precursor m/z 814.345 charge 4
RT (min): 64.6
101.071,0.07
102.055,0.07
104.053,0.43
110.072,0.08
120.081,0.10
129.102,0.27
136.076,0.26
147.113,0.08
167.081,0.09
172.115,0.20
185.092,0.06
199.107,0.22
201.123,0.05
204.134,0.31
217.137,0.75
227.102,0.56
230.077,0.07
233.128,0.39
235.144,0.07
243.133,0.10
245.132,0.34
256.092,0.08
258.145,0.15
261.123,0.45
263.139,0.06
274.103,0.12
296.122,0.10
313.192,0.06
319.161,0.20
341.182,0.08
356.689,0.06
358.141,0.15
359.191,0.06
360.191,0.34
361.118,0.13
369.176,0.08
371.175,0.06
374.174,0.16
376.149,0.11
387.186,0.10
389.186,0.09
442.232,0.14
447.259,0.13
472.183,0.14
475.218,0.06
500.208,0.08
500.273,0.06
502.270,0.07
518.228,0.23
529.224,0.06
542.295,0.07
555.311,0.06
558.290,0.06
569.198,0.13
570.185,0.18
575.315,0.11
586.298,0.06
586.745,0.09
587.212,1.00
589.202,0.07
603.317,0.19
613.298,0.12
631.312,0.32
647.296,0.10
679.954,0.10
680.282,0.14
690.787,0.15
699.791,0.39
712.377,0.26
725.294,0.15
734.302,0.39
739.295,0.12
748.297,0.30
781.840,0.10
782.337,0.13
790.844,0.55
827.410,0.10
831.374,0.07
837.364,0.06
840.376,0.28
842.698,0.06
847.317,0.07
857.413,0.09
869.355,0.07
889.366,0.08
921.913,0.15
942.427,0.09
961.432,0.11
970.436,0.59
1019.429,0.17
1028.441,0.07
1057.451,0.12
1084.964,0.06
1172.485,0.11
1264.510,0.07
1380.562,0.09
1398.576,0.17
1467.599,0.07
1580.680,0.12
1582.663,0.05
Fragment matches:
147.113: y1
204.134: y2
319.161: y3
447.259: y4
575.315: y5
712.377: y6
356.689: y6(2+)
827.410: y7
942.427: y8
1057.451: y9
529.224: y9(2+)
1172.485: y10
586.745: y10(2+)
1398.576: y12
699.791: y12(2+)
889.366: y15(2+)
1019.429: y17(2+)
679.954: y17(3+)
245.132: b2
374.174: b3
518.228: b5
631.312: b6
857.413: b8
129.102: y1-18
558.290: y5-17
1380.562: y12-18
690.787: y12-18(2+)
1467.599: y13-98
734.302: y13-98(2+)
1580.680: y14-98
790.844: y14-98(2+)
840.376: y15-98(2+)
921.913: y16-98(2+)
1084.964: y19-98(2+)
613.298: b6-18
970.436: b9-18
217.137: a2
603.317: a6
199.107: int. PE-28
227.102: int. PE
230.077: int. ND
233.128: int. PY-28
235.144: int. YV-28
243.133: int. LE
256.092: int. ESG-18
258.145: int. SGL
261.123: int. PY
263.139: int. YV
274.103: int. ESG
358.141: int. PEM
360.191: int. PYV
361.118: int. MND
376.149: int. DPY
387.186: int. LESG
472.183: int. PEMN
475.218: int. DPYV
587.212: int. PEMND
101.071: immonium Q
102.055: immonium E
104.053: immonium M
110.072: immonium H
136.076: immonium Y
Candidate: MLESGLPEMNDPYVLS[Phospho]PEDDDDHQKDGK (99%)
Calculated mass: 3253.3469 Da
Intensity explained: 78%
Cleavages seen: 18 of 27
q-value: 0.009
Measured neutral mass: 3253.351 Da

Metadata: Species of origin: Homo sapiens. Sample conditions: extract: RIME chromatin immunoprecipitation. The proteins had been digested by trypsin. Acquisition details: instrument Q Exactive, fragmentation HCD.